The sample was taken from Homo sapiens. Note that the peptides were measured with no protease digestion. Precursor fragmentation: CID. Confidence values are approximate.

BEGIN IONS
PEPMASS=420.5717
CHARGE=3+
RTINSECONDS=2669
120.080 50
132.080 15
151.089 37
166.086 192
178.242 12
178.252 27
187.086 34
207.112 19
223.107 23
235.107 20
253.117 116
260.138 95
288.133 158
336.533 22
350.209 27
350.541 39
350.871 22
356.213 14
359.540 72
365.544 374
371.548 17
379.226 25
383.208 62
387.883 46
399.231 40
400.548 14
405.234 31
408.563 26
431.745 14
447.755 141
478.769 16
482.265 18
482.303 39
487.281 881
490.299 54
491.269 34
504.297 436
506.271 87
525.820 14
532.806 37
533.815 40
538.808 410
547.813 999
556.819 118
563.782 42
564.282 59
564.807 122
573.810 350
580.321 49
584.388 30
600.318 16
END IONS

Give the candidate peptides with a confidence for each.
IPRSFRHLSF [very high]

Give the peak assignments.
{"120.08": "F immonium", "166.09": "y1", "235.11": "y2-H2O", "253.12": "y2", "379.23": "b6++", "447.76": "b7++", "504.30": "b8++", "538.81": "b9-H2O++", "547.81": "b9++", "564.81": "y9-H2O++", "573.81": "y9++"}

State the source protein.
Ras GTPase-activating protein 3 (RASA3, Q14644), residues 69 to 78.

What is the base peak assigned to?
m/z 547.813: b9++, the first 9 residues (IPRSFRHLS), charge 2+.

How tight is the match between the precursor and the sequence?
Computed m/z 420.5718, giving -0.2 ppm error.